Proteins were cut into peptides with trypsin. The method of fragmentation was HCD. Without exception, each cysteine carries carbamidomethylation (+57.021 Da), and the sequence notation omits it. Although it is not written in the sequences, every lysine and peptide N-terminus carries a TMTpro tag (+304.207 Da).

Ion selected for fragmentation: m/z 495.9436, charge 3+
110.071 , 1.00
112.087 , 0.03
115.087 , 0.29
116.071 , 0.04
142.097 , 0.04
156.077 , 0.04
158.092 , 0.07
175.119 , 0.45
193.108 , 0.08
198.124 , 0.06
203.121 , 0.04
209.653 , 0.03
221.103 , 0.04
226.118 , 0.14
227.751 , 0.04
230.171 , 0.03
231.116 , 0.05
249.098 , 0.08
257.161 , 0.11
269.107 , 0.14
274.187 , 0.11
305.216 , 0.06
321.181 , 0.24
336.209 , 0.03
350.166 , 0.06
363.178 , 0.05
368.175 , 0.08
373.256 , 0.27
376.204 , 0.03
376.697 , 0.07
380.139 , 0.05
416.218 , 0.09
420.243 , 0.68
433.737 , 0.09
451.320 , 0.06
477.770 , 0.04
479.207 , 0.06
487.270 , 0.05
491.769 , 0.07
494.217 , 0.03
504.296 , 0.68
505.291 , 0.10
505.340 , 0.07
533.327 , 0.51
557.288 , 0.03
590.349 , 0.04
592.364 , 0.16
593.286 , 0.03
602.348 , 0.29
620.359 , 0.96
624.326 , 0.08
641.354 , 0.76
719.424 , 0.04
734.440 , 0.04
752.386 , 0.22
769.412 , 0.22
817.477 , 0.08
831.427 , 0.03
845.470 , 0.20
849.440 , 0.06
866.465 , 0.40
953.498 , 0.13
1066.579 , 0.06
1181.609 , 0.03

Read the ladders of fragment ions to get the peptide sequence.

Precursor at m/z 495.9436 and 3+, hence neutral mass 1484.809 Da.

y series, C-terminal end first, starting from the mass of water plus a proton (19.018):
y1 175.119: +156.101 = R
y2 274.187: +99.068 = V
y3 373.256: +99.069 = V
y4 504.296: +131.040 = M
y5 641.354: +137.058 = H
y6 769.412: +128.058 = Q
y7 866.465: +97.053 = P
y8 953.498: +87.033 = S
y9 1066.579: +113.081 = L/I
End of the y ladder to MH+: 419.24 = D with the terminal +304.21

b ladder from the N-terminus, baseline proton = 1.007:
b1 420.243: +419.236 = D with the terminal +304.21
b2 533.327: +113.084 = L/I
b3 620.359: +87.032 = S
b5 845.470: +225.111 = a gap that may be P + Q (this step gives no order)

The peptide that matches is DLSPQHMVVR, with a calculated mass of 1484.809 Da. Telling L from I takes more than these masses.

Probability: 99%
Explained peaks:
* 110.071 = Imm-H
* 112.087 = Imm-R-NH3
* 158.092 = y1-NH3+
* 175.119 = y1+
* 198.124 = int(PQ-CO)
* 203.121 = int(MV-CO)
* 226.118 = int(PQ)
* 231.116 = int(MV)
* 257.161 = y2-NH3+
* 269.107 = int(HM)
* 274.187 = y2+
* 305.216 = tag ion
* 321.181 = y5++
* 363.178 = int(PQH)
* 368.175 = int(HMV)
* 373.256 = y3+
* 376.697 = y6-NH3++
* 420.243 = b1+
* 433.737 = y7++
* 487.270 = y4-NH3+
* 491.769 = b6++
* 494.217 = int(PQHM)
* 504.296 = y4+
* 533.327 = b2+
* 557.288 = b7++
* 592.364 = a3+
* 593.286 = int(PQHMV)
* 602.348 = b3-H2O+
* 620.359 = b3+
* 624.326 = y5-NH3+
* 641.354 = y5+
* 752.386 = y6-NH3+
* 769.412 = y6+
* 817.477 = a5+
* 845.470 = b5+
* 849.440 = y7-NH3+
* 866.465 = y7+
* 953.498 = y8+
* 1066.579 = y9+